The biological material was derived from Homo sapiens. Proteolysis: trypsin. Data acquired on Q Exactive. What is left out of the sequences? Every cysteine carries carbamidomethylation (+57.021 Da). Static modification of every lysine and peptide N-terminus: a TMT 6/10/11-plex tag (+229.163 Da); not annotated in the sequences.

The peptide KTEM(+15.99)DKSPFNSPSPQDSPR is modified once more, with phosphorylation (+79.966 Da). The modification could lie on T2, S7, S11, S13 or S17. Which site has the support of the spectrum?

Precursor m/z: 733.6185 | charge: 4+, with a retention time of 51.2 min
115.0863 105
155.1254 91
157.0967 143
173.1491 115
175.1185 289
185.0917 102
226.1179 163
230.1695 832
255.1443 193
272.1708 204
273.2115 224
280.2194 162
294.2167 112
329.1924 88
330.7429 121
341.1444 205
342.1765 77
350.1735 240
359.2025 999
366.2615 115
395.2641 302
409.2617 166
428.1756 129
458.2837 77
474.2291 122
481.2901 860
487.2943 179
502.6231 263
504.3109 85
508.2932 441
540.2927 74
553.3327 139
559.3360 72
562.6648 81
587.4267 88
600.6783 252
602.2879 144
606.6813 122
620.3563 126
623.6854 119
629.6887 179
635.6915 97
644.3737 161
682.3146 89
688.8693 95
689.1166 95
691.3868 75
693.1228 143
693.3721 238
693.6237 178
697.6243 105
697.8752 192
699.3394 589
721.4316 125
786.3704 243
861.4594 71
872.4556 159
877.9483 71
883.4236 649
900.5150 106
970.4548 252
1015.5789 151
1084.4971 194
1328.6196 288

It sits on S7: KTEM(+15.99)DKS(+79.97)PFNSPSPQDSPR. Judged by y9 at 970.4548, y10 at 1084.4971 and y12 at 1328.6196, the fit is to S7 and not to S11. A fit to b3^2 at 409.2617 and b5^2 at 540.2927 is obtained with S7 and not with T2. The ion evidence from y8 at 883.4236, y9 at 970.4548 and y12 at 1328.6196 matches a modified S7 and not a modification on S13.

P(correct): 99%
Marked peaks: 175.1185 = y1, 272.1708 = y2, 359.2025 = y3, 474.2291 = y4, 602.2879 = y5, 699.3394 = y6, 350.1735 = y6^2, 786.3704 = y7, 883.4236 = y8, 970.4548 = y9, 1084.4971 = y10, 1328.6196 = y12, 587.4267 = b1, 294.2167 = b1^2, 409.2617 = b3^2, 540.2927 = b5^2, 255.1443 = y2-NH3, 342.1765 = y3-NH3, 682.3146 = y6-NH3, 877.9483 = y14-H3PO4^2, 1015.5789 = b5-CH4SO, 341.1444 = int PQD, 428.1756 = int SPQD, 230.1695 = whole tag